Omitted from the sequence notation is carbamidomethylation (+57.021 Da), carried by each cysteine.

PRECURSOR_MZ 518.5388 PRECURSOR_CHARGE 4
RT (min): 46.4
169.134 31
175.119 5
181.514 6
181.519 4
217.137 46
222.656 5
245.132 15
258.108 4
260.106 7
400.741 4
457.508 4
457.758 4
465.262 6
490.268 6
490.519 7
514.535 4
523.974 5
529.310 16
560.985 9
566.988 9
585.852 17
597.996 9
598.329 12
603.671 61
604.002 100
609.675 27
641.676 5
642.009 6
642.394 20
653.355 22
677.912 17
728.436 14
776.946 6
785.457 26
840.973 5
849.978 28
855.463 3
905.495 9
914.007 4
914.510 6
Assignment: IMQENTALIKEINELRR, probability 0.99
Calculated monoisotopic mass: 2070.1256 Da | Intensity explained: 58% | Backbone bonds with an ion: 13 of 16 | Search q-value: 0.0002 | Organism: Chlamydomonas reinhardtii | Observed mass: 2070.126 Da | Residues the ladder does not order: I12-E14, L15-R16
Labelled peaks:
169.134 31 ?
175.119 5 y1+
181.514 6 ?
181.519 4 ?
217.137 46 a2+
222.656 5 y3++
245.132 15 b2+
258.108 4 int(QE)
260.106 7 int(MQ)
400.741 4 y6++
457.508 4 y15++++
457.758 4 y15++++ 13C
465.262 6 y7++
490.268 6 y16++++
490.519 7 y16++++ 13C
514.535 4 ?
523.974 5 y13+++
529.310 16 y8++
560.985 9 ?
566.988 9 y14+++
585.852 17 y9++
597.996 9 ?
598.329 12 ?
603.671 61 ?
604.002 100 ?
609.675 27 y15+++
641.676 5 ?
642.009 6 ?
642.394 20 y10++
653.355 22 y16+++
677.912 17 y11++
728.436 14 y12++
776.946 6 y13-NH3++
785.457 26 y13++
840.973 5 y14-H2O++
849.978 28 y14++
855.463 3 ?
905.495 9 y15-NH3++
914.007 4 y15++
914.510 6 y15++ 13C

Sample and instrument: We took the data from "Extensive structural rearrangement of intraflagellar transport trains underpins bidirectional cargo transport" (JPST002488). Taxonomy: Chlamydomonas reinhardtii. The study determines the structure of retrograde intraflagellar transport trains in Chlamydomonas cilia using cryo-electron tomography and in situ cross-linking mass spectrometry. Cilia from a temperature-sensitive dynein-2 mutant, shifted to the restrictive temperature to enrich retrograde trains, were cross-linked with DSSO during deciliation. Size-exclusion fractions of the digest were analysed by LC-MS in two independent preparations. Sample details: strain: CC-4422 (dhc1b-3, mt+); genotype: dhc1b-3 temperature-sensitive dynein-2 heavy chain mutant; material: cilia; treatment: 34 °C for 10 hours, in situ DSSO cross-linking; medium: Tris-acetate-phosphate (TAP); extract: DSSO cross-linked peptides, size exclusion chromatography fraction; fraction: SEC C4. Peptides were generated by digestion with trypsin. Instrument: Orbitrap Eclipse.